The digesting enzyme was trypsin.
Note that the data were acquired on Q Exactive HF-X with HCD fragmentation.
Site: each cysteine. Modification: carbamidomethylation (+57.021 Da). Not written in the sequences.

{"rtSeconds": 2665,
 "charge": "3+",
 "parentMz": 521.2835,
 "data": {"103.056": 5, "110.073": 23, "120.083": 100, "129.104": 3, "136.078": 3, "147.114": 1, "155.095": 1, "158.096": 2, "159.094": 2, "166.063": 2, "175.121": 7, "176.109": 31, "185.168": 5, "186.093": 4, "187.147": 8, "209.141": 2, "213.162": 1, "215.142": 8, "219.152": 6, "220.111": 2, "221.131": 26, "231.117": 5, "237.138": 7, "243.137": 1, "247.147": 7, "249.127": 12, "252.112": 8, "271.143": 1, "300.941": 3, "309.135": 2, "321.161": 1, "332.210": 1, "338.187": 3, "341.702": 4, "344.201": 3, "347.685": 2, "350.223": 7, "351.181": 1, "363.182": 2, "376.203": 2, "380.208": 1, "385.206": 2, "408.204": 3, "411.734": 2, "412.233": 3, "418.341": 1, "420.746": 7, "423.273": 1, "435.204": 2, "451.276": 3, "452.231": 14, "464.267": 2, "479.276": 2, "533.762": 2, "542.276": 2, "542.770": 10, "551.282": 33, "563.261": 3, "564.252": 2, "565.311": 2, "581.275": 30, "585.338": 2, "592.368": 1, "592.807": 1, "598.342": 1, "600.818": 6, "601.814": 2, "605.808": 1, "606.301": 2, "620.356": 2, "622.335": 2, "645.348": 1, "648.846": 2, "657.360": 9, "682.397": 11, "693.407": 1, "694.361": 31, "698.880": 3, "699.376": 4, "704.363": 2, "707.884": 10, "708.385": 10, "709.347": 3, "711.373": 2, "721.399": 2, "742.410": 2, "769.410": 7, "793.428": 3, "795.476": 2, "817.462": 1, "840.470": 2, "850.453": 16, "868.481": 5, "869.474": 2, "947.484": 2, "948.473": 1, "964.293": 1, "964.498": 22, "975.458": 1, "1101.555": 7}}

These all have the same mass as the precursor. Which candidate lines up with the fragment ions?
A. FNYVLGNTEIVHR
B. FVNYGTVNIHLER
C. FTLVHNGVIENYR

C

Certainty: 99%
Peak assignments: 175.121 is y1; 338.187 is y2; 452.231 is y3; 581.275 is y4; 694.361 is y5; 347.685 is y5++; 793.428 is y6; 850.453 is y7; 964.498 is y8; 1101.555 is y9; 551.282 is y9++; 600.818 is y10++; 657.360 is y11++; 707.884 is y12++; 249.127 is b2; 598.342 is b5; 769.410 is b7; 385.206 is b7++; 868.481 is b8; 158.096 is y1-NH3; 321.161 is y2-NH3; 435.204 is y3-NH3; 563.261 is y4-H2O; 564.252 is y4-NH3; 542.276 is y9-H2O++; 542.770 is y9-NH3++; 648.846 is y11-NH3++; 698.880 is y12-H2O++; 699.376 is y12-NH3++; 231.117 is b2-H2O; 344.201 is b3-H2O; 376.203 is b7-H2O++; 221.131 is a2; 185.168 is int(LV-CO); 187.147 is int(TL-CO); 209.141 is int(VH-CO); 213.162 is int(LV); 215.142 is int(TL); 237.138 is int(VH); 243.137 is int(IE); 252.112 is int(HN); 271.143 is int(NGV); 309.135 is int(HNG); 350.223 is int(LVH); 351.181 is int(VHN); 408.204 is int(VHNG); 464.267 is int(LVHN); 110.073 is H immonium; 120.083 is F immonium; 136.078 is Y immonium; 708.385 is y12++ iso1